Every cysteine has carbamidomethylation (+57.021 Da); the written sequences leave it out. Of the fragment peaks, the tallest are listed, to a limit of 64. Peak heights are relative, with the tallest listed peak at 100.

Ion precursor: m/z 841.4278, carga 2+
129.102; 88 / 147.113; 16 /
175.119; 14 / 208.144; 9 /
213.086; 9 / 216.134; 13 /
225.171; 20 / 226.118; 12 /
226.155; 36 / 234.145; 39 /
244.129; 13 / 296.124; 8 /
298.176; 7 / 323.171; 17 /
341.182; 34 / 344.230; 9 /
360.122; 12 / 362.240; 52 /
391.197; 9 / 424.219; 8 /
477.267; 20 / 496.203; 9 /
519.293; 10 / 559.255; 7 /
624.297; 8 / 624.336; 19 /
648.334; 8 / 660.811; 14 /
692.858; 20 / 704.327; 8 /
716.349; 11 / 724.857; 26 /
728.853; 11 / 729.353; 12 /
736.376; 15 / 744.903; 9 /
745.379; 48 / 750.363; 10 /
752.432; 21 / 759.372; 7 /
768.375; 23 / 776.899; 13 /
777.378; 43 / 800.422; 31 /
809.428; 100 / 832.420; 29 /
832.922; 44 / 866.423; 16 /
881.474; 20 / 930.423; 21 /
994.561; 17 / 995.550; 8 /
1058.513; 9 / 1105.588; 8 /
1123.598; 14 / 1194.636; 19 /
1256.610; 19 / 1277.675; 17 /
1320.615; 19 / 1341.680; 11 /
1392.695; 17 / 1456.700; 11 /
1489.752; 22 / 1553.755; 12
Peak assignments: y1-H2O (129.102) | y1 (147.113) | b2-H2O (208.144) | PD internal (213.086) | y2-H2O (216.134) | b2 (226.155) | y2 (234.145) | DK internal (244.129) | b3-H2O (323.171) | b3 (341.182) | y3-H2O (344.230) | PDM[Oxidation] internal (360.122) | y3 (362.240) | KFD internal (391.197) | b4-CH4SO (424.219) | y4 (477.267) | KFDK internal (519.293) | b5 (559.255) | b6-CH4SO (624.297) | y5 (624.336) | b11(2+) (660.811) | b12-NH3(2+) (716.349) | b12(2+) (724.857) | y12(2+) (728.853) | y12(2+) M+1 (729.353) | y13-CH4SO(2+) (745.379) | y6 (752.432) | b13-H2O(2+) (759.372) | b13(2+) (768.375) | y13(2+) (777.378) | precursor-CH4SO(2+) (809.428) | precursor-H2O(2+) (832.420) | precursor-NH3(2+) (832.922) | b8-CH4SO (866.423) | y7 (881.474) | b8 (930.423) | y8 (994.561) | b9 (1058.513) | y9-H2O (1105.588) | y9 (1123.598) | y10 (1194.636) | b11-CH4SO (1256.610) | y11-CH4SO (1277.675) | b11 (1320.615) | y11 (1341.680) | y12-CH4SO (1392.695) | y12 (1456.700) | y13-CH4SO (1489.752) | y13 (1553.755)
Best candidate: KPDM[Oxidation]AEIEKFDKSK (prob. 0.99)
Molecular formula: C73H120N18O25S
Precursor mass error: +1.1 ppm
Matched intensity: 85%
Cleavages seen: 13 of 13
Protein: Thymosin beta-4 (TMSB4X, P62328)
Protein positions: 4-17
Protein's organism: Homo sapiens

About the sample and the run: The sample is from Homo sapiens. Sample details: clinical group: histologically normal; time: adult; material: frontal cortex; extract: basic reversed-phase peptide fractionation; method: basic reversed-phase fractionation, LTQ Orbitrap Elite; fraction: 10. For these spectra the fragmentation method was HCD.